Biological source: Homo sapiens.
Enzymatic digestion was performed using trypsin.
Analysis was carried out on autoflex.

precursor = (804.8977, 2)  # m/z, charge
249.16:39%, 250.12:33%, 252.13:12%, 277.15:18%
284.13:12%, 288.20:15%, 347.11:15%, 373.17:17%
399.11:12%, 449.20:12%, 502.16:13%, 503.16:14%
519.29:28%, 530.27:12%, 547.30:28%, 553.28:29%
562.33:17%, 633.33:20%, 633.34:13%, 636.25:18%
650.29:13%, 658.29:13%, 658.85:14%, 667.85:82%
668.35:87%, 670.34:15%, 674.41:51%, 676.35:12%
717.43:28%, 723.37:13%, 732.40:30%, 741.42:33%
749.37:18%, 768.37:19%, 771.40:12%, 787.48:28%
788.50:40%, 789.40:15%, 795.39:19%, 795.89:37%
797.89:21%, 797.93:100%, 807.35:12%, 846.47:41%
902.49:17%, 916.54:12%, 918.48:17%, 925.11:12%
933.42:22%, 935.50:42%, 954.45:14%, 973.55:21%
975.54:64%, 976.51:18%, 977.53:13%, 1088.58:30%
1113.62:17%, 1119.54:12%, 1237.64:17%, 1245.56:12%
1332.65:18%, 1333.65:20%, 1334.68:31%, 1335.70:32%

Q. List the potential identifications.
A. YIEDDGEIISDVLK [0.99]

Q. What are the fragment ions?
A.
ion	m/z
a2	249.16
b2	277.15
b5	636.25
y6	674.41
y13++	723.37
y7	787.48
parent-H2O++	795.89
y8	916.54
y9	973.55
y10	1088.58
y12	1332.65
y12 isotope	1333.65